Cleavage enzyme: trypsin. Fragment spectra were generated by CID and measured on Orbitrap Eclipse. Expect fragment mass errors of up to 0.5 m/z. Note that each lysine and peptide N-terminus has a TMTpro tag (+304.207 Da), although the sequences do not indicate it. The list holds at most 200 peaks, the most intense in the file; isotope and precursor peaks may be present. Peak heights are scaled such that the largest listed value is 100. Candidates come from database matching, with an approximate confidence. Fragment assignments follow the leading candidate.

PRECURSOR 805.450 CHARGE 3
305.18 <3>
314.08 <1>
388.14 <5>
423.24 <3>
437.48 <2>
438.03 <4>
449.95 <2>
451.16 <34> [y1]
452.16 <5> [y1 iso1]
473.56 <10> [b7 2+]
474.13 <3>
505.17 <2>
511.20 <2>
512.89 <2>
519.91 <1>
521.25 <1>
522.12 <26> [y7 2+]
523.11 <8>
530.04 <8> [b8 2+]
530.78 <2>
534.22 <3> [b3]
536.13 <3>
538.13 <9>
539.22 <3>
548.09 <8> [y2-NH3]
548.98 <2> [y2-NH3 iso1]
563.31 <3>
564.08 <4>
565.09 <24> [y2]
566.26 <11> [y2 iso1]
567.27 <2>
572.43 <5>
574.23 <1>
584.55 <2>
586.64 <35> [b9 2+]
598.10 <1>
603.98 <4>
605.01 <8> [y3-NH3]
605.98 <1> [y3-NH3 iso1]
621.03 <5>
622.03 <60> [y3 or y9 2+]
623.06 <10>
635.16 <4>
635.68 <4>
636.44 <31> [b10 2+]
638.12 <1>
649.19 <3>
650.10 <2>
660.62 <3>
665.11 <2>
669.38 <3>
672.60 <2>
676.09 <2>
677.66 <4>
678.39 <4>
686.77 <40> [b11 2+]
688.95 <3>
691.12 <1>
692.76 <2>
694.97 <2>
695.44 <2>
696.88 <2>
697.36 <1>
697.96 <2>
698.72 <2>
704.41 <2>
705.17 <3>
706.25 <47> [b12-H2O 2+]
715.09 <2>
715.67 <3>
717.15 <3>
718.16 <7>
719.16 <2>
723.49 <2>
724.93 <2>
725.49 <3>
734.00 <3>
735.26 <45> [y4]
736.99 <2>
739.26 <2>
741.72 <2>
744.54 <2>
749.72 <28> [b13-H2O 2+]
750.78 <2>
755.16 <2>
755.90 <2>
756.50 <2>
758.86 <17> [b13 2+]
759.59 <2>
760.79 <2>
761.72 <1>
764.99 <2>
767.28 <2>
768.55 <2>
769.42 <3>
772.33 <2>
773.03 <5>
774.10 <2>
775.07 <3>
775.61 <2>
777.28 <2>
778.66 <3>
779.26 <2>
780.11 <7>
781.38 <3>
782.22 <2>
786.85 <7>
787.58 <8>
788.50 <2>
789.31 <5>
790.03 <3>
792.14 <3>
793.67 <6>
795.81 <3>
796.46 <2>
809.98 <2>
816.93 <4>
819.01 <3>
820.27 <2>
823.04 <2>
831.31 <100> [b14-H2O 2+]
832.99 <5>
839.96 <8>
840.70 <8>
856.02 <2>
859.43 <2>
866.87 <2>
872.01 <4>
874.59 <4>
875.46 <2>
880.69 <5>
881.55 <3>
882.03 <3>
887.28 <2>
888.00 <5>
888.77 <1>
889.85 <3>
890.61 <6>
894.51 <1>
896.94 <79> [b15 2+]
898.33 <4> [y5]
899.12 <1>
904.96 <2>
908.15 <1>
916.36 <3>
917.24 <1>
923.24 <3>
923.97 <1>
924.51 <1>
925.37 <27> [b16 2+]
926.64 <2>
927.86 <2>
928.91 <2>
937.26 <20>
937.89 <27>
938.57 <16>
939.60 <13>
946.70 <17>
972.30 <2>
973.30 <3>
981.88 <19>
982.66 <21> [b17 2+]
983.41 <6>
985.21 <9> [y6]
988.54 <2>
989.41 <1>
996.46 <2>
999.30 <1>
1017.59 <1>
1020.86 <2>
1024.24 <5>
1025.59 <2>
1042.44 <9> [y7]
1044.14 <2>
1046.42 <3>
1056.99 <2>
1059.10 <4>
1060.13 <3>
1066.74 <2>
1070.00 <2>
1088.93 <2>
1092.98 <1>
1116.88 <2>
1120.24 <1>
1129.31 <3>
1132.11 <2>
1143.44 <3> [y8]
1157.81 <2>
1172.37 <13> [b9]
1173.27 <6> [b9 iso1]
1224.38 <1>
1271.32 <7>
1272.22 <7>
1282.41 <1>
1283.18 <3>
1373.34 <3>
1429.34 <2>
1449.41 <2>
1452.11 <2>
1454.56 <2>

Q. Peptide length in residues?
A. 18 residues in total.

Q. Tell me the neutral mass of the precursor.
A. Subtract 1.00728 from the m/z and multiply the result by 3: 2413.328 Da.

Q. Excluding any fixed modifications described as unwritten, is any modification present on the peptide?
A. No modification to report.

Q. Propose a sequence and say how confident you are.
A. TAGPDEALIVTGSYLGNK
Assignment confidence: secure